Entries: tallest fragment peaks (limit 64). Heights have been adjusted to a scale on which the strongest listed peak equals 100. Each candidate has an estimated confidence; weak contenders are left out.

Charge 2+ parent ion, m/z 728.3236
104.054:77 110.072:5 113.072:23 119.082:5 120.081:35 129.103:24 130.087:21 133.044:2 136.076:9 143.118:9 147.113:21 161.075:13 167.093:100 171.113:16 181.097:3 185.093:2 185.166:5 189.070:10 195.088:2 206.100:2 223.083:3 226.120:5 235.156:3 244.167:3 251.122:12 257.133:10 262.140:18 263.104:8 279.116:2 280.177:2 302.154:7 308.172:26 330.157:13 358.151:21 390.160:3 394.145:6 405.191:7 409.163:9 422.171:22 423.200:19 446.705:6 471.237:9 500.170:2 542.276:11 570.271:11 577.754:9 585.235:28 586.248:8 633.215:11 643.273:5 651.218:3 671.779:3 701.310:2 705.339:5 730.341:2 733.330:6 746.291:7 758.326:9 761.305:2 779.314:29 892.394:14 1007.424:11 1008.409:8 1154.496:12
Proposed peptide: LGMFDLH[Carbamidomethyl]YC[Carbamidomethyl]DK - very likely
Mods: carbamidomethylation on H7 and carbamidomethylation on C9
Monoisotopic mass: 1454.6323 Da
Error: +0.3 ppm
Intensity explained: 68%
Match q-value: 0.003
Protein match: Alpha-1-antiproteinase (SERPINA1, P34955)
Residues whose order the peaks leave open: none
Ion assignments: y1 at 147.113; y2 at 262.140; y3 at 422.171; y4 at 585.235; y5 at 779.314; y5^2+ at 390.160; y6 at 892.394; y6^2+ at 446.705; y7 at 1007.424; y8 at 1154.496; y8^2+ at 577.754; y9^2+ at 643.273; y10^2+ at 671.779; b2 at 171.113; b3 at 302.154; y1-18 at 129.103; y1-17 at 130.087; y5-18 at 761.305; a2 at 143.118; int(GM-28) at 161.075; int(GM) at 189.070; int(MF-28) at 251.122; int(FD) at 263.104; int(MF) at 279.116; int(LH[Carbamidomethyl]-28) at 280.177; int(LH[Carbamidomethyl]) at 308.172; int(H[Carbamidomethyl]Y-28) at 330.157; int(H[Carbamidomethyl]Y) at 358.151; int(MFD) at 394.145; int(DLH[Carbamidomethyl]) at 423.200; int(LH[Carbamidomethyl]Y) at 471.237; int(FDLH[Carbamidomethyl]) at 570.271; imm(M) at 104.054; imm(H) at 110.072; imm(F) at 120.081; imm(C(cam)) at 133.044; imm(Y) at 136.076

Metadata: The material is from Homo sapiens. Proteolytic enzyme: trypsin. Tandem mass spectra were obtained on Q Exactive by means of HCD fragmentation.